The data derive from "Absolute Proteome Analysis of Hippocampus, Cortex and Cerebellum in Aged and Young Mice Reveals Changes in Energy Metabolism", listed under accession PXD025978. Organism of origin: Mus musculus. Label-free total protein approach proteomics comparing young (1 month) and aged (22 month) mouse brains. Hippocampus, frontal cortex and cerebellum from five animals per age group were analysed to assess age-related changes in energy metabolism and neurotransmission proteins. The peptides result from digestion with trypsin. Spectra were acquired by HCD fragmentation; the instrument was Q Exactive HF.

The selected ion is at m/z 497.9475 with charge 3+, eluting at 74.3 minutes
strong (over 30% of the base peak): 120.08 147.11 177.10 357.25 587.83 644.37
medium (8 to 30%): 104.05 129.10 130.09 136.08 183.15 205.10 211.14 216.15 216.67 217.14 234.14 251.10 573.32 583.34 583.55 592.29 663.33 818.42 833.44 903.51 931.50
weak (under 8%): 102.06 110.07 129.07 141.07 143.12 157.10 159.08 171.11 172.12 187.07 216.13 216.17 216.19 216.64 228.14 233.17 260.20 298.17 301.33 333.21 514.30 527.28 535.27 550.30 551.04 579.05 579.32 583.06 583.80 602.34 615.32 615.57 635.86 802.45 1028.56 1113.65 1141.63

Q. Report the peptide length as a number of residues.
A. It contains 13 residues.

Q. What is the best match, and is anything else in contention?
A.
1. GFLFRGQISEPLK | 0.99

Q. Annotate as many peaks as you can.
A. 177.10 a2; 120.08 imm. F; 644.37 y11 2+; 587.83 y10 2+; 357.25 y3; 147.11 y1; 129.10 y1-H2O; 205.10 b2; 130.09 y1-NH3; 183.15 internal PL-CO; 573.32 y5; 211.14 internal PL; 260.20 y2; 579.32 y10-NH3 2+; 102.06 imm. E; 514.30 y9 2+; 635.86 y11-NH3 2+
Likely also present: ADIGVAMGIAGSDVSK, charge 3, m/z 497.59; its peaks: 187.07 b2; 234.14 y2; 333.21 y3; 527.28 b6; 535.27 y5; 592.29 y6; 663.33 y7; 833.44 y9